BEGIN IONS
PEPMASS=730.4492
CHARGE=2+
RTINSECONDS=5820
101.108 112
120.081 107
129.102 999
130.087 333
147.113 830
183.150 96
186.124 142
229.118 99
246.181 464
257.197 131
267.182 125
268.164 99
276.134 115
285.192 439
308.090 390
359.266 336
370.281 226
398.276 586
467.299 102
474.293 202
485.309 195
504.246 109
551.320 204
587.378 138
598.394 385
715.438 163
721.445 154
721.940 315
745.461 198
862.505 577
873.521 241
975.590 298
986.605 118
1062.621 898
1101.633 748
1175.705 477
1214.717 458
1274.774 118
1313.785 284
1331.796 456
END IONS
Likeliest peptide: KGVLSIFQLDLVK, probability 0.99
Molecular formula: C69H118N16O18
Calculated mass: 1458.8810 Da
Mass error: +1.9 ppm
Matched intensity: 96%
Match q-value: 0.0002
Fragment matches: 101.108: a1 | 120.081: imm F | 129.102: y1-H2O | 130.087: y1-NH3 | 147.113: y1 | 186.124: b2 | 229.118: int LD | 246.181: y2 | 257.197: a3 | 267.182: b3-H2O | 268.164: b3-NH3 | 276.134: int FQ | 285.192: b3 | 359.266: y3 | 370.281: a4 | 398.276: b4 | 467.299: b5-H2O | 474.293: y4 | 485.309: b5 | 504.246: int FQLD | 551.320: b10²⁺ | 587.378: y5 | 598.394: b6 | 715.438: y6 | 721.445: precursor-H2O²⁺ | 721.940: precursor-NH3²⁺ | 745.461: b7 | 862.505: y7 | 873.521: b8 | 975.590: y8 | 986.605: b9 | 1062.621: y9 | 1101.633: b10 | 1175.705: y10 | 1214.717: b11 | 1274.774: y11 | 1313.785: b12 | 1331.796: y12

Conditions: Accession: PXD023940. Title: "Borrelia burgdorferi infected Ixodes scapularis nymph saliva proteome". Recorded for this sample: organism: Ixodes scapularis; material: saliva. The peptides result from digestion with trypsin. Acquired on Q Exactive.